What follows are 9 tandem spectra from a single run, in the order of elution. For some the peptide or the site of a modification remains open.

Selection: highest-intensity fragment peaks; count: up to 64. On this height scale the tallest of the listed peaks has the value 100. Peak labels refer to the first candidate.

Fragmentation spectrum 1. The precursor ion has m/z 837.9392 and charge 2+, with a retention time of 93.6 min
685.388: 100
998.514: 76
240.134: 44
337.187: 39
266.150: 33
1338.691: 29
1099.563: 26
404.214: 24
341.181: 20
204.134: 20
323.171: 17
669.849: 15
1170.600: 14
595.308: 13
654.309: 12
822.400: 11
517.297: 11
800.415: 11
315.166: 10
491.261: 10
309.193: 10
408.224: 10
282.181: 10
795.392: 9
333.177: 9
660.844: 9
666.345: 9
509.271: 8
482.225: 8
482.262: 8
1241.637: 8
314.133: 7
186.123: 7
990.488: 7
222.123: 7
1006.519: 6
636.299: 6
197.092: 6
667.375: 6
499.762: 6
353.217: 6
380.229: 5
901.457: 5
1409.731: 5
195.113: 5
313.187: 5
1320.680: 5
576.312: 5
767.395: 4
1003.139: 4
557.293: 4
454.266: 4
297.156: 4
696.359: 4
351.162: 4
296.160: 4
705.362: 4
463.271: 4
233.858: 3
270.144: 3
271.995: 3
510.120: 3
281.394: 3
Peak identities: 685.388 = y7 | 998.514 = y10 | 240.134 = int APA | 337.187 = b4 | 266.150 = b3 | 1338.691 = y14 | 1099.563 = y11 | 404.214 = y4 | 341.181 = int PAAT | 204.134 = y2 | 669.849 = y14^2 | 1170.600 = y12 | 595.308 = int PTDPAL | 517.297 = y5 | 800.415 = y8 | 315.166 = y3-H2O | 309.193 = a4 | 408.224 = int PAPAA | 282.181 = int PAL | 333.177 = y3 | 660.844 = y14-H2O^2 | 509.271 = int PAPAAT | 482.225 = int PTDPA | 482.262 = int PALAE | 1241.637 = y13 | 314.133 = int PTD | 186.123 = y2-H2O | 990.488 = b11 | 667.375 = y7-H2O | 499.762 = y10^2 | 353.217 = int PALA | 901.457 = y9 | 1409.731 = y15 | 1320.680 = y14-H2O | 576.312 = b7 | 696.359 = y15-H2O^2 | 705.362 = y15^2 | 270.144 = int ATP
Potential peptides: {"PAPAPAATPTDPALAEGK": "98%"}
Calculated monoisotopic mass: 1673.8625 Da
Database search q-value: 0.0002
Protein's organism: Chlorobaculum tepidum
Specificity: one end was not made by the enzyme
Residues whose order the peaks leave open: P1-P3, P12-A13, G17-K18

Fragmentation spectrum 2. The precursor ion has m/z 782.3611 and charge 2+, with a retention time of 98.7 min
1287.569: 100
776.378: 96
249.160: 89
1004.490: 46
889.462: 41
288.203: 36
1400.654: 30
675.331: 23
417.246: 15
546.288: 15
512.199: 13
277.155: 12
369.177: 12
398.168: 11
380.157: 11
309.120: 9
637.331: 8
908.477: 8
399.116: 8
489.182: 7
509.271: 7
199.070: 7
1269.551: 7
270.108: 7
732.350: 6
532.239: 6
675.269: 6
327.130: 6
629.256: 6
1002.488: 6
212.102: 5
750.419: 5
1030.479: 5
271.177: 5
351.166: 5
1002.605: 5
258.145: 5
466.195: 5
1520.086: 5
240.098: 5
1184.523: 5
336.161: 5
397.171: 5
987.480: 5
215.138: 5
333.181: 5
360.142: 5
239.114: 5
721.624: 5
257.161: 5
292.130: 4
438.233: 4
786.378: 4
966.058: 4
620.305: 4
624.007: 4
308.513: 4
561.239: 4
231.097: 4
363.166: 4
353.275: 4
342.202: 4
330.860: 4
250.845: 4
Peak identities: 1287.569 = y11 | 776.378 = y6 | 249.160 = a2 | 1004.490 = y8 | 889.462 = y7 | 288.203 = y2 | 1400.654 = y12 | 675.331 = y5 | 417.246 = y3 | 546.288 = y4 | 277.155 = b2 | 399.116 = int N(-nh3)GED | 489.182 = int TEEE | 1269.551 = y11-H2O | 271.177 = y2-NH3 | 397.171 = int LN(-nh3)GE | 215.138 = int IT | 360.142 = int TEE | 231.097 = int TE
Potential peptides: {"YLN(-nh3)GEDITEEEIR": "70%"}

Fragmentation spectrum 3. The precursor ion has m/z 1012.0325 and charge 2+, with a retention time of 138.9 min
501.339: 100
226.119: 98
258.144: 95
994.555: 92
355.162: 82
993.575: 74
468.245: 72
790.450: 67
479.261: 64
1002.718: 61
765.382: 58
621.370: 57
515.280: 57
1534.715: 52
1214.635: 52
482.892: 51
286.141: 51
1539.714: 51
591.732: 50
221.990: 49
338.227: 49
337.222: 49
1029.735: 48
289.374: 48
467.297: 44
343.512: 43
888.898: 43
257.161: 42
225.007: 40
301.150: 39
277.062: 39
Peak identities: 501.339 = y4 | 258.144 = a3 | 355.162 = int PQE | 468.245 = int PQEI | 790.450 = y7 | 765.382 = b7 | 515.280 = b5 | 286.141 = b3 | 257.161 = y2-H2O | 301.150 = int GDK
Potential peptides: {"IGDKTYSPQEISAMILQK with an M+1 precursor": "80%"}

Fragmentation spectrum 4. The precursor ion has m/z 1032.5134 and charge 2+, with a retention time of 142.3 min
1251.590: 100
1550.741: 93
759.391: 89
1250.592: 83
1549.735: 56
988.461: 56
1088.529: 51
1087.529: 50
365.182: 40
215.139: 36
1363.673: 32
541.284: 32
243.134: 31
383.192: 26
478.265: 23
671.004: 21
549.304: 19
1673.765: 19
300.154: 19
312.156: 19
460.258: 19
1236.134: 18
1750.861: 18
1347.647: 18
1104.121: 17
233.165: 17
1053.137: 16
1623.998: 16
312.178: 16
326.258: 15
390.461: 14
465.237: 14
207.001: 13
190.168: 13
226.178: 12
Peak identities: 1251.590 = y11 isotope | 1550.741 = y14 isotope | 759.391 = y7 | 1250.592 = y11 | 1549.735 = y14 | 988.461 = y9 | 1088.529 = y10 isotope | 1087.529 = y10 | 215.139 = a2 | 1363.673 = y12 | 541.284 = y5 | 243.134 = b2 | 383.192 = b4-H2O | 300.154 = int LGE | 312.178 = y2
Potential peptides: {"ELASLGEIYVNDAFGTAHR with an M+1 precursor": "99%"}
Calculated monoisotopic mass: 2062.0120 Da
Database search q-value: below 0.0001
Protein's organism: Chlorobaculum tepidum
Residues whose order the peaks leave open: E1-L2, A3-L5, G6-E7, N11-D12, A13-F14, G15-A17, H18-R19

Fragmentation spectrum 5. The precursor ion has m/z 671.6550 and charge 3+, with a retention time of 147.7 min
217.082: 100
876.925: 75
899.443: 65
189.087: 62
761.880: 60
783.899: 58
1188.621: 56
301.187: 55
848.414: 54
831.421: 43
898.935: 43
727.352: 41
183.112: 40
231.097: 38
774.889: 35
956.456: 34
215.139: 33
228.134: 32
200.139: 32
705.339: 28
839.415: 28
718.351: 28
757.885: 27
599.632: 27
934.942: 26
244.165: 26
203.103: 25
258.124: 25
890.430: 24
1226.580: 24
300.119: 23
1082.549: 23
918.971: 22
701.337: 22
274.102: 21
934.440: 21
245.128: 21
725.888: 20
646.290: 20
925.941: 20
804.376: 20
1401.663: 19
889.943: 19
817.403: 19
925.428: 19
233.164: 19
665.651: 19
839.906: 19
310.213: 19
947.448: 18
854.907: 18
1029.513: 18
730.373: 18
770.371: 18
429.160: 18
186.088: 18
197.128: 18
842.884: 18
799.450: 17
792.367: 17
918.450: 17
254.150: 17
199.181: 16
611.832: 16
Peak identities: none made
Potential peptides: unassigned

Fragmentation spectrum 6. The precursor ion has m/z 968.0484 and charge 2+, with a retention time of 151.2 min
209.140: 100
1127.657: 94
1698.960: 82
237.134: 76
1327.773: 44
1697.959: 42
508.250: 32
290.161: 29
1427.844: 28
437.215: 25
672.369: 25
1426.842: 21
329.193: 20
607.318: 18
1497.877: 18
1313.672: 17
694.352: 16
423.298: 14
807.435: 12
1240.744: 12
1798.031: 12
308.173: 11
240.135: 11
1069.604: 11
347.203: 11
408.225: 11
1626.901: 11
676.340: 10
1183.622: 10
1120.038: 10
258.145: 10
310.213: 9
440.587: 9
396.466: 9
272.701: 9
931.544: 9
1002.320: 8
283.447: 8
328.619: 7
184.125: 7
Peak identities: 209.140 = a2 | 1127.657 = y10 | 1698.960 = y16 isotope | 237.134 = b2 | 1327.773 = y12 | 1697.959 = y16 | 508.250 = b5 | 290.161 = b3-H2O | 1427.844 = y13 isotope | 437.215 = b4 | 1426.842 = y13 | 329.193 = y3 | 607.318 = b6 | 1497.877 = y14 | 694.352 = b7 | 423.298 = int IPVI | 807.435 = b8 | 1240.744 = y11 | 308.173 = b3 | 240.135 = int AVS-H2O | 676.340 = b7-H2O | 258.145 = int AVS | 310.213 = int IPV | 931.544 = y8
Potential peptides: {"HVAEAVSIPVIIYNVPGR with an M+1 precursor": "99%"}
Calculated monoisotopic mass: 1933.0785 Da
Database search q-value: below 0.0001
Protein's organism: Chlorobaculum tepidum
Residues whose order the peaks leave open: H1-V2, P9-V10, I11-V15, P16-R18

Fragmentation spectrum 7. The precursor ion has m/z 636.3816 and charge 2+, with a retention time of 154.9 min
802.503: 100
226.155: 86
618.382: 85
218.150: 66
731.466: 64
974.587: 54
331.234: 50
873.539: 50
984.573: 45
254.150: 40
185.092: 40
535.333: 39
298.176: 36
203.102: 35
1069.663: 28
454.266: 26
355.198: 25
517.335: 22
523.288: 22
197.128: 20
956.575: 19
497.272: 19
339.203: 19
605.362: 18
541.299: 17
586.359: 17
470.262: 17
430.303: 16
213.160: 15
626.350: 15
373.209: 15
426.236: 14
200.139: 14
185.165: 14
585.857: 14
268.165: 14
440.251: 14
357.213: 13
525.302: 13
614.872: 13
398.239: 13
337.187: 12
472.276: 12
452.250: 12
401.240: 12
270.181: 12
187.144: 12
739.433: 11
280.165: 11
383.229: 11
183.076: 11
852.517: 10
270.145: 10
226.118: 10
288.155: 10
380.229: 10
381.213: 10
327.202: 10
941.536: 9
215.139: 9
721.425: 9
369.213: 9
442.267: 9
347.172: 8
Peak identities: 802.503 = y8 | 618.382 = y6 | 218.150 = y2 | 731.466 = y7 | 974.587 = y10 | 331.234 = y3 | 873.539 = y9 | 185.092 = b2 | 535.333 = y11-H2O^2 | 298.176 = b3 | 1069.663 = y11-H2O | 517.335 = y5 | 523.288 = b6-H2O | 197.128 = int T(-h2o)L | 956.575 = y10-H2O | 541.299 = b6 | 586.359 = y12^2 isotope | 470.262 = b5 | 430.303 = y4 | 213.160 = int VL | 373.209 = int AITS | 200.139 = y2-H2O | 185.165 = int VL-CO | 585.857 = y12^2 | 357.213 = int LTAA | 452.250 = b5-H2O | 401.240 = int ITSV | 270.181 = a3 | 187.144 = int LT-CO | 280.165 = b3-H2O | 270.145 = int TSV-H2O | 288.155 = int TSV | 381.213 = b4-H2O | 941.536 = b10 | 215.139 = int LT | 369.213 = int T(-h2o)LTA | 442.267 = a5
Potential peptides: {"TT(-h2o)LTAAITSVLAK": "20%", "TTLT(-h2o)AAITSVLAK": "20%", "T(-h2o)TLTAAITSVLAK": "5%"}
Localization is not certain.

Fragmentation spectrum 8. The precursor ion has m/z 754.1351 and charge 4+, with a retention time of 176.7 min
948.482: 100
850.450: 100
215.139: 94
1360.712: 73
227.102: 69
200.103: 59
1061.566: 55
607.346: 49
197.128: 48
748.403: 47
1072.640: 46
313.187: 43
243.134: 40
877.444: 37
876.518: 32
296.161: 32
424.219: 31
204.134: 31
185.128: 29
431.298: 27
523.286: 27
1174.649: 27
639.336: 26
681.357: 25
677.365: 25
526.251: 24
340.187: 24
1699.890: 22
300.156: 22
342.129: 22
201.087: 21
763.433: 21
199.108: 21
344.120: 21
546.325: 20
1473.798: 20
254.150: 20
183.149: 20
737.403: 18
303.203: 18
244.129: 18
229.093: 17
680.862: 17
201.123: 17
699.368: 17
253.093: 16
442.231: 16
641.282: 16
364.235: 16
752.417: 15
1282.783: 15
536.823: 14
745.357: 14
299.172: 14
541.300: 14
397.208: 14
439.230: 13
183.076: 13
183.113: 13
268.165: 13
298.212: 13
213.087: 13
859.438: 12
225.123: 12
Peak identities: 948.482 = y9 | 850.450 = y16^2 | 215.139 = a2 | 1360.712 = y13 | 227.102 = int PE | 200.103 = int AQ | 1061.566 = y10 | 748.403 = y7 | 313.187 = int IAQ | 243.134 = b2 | 877.444 = y8 | 296.161 = b3-H2O | 424.219 = b4-H2O | 204.134 = y2 | 185.128 = int IA | 431.298 = y4 | 523.286 = b5-H2O | 1174.649 = y11 | 639.336 = int PEIGEL | 681.357 = b7-H2O | 677.365 = y6 | 526.251 = int PEIGE | 340.187 = int PEI | 1699.890 = y16 | 300.156 = int EIG | 342.129 = int DPE | 201.087 = int AE | 199.108 = int PE-CO | 344.120 = int NND | 546.325 = y5 | 1473.798 = y14 | 737.403 = y14^2 | 303.203 = y3 | 244.129 = int DK | 229.093 = int NN | 680.862 = y13^2 | 201.123 = int IS | 699.368 = b7 | 442.231 = b4 | 299.172 = int AQV | 541.300 = b5 | 397.208 = int PEIG | 439.230 = y8^2 | 183.076 = int AE-H2O | 183.113 = int IS-H2O | 298.212 = int LIA | 213.087 = int DP | 859.438 = y8-H2O | 225.123 = b2-H2O
Potential peptides: {"EIAQVGTISANNDPEIGELIAEAMDKVGK with an M+1 precursor": "95%"}
Calculated monoisotopic mass: 3011.5121 Da
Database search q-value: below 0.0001
Protein's organism: Chlorobaculum tepidum
Residues whose order the peaks leave open: E1-I2, A3-Q4, G6-T7, I8-D13, P14-E15, G17-E18, G28-K29

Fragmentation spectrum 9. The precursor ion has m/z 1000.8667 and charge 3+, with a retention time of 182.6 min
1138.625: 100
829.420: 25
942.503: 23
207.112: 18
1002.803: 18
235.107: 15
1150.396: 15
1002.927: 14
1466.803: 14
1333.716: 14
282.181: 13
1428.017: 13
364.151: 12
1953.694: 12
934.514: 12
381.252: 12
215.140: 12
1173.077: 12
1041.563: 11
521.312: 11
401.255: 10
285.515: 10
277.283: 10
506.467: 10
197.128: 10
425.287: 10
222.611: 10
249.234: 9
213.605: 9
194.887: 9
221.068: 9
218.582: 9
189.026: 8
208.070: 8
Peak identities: 1138.625 = y10 | 829.420 = y7 | 942.503 = y8 | 207.112 = a2 | 235.107 = b2 | 1466.803 = y14 | 364.151 = b3 | 1041.563 = y9 | 197.128 = int PV
Potential peptides: {"SFELSAIRIENTATGASLPVLGYFSLSR with an M+1 precursor": "90%"}
Calculated monoisotopic mass: 2998.5764 Da
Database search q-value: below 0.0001
Protein's organism: Chlorobaculum tepidum
Residues whose order the peaks leave open: S1-F2, L4-T14, G15-L18, G22-R28

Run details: The sample was obtained from Chlorobaculum tepidum TLS. The sample: material: whole cell lysate; time: 40 hours post incubation. Proteolysis: trypsin. Fragmentation: HCD.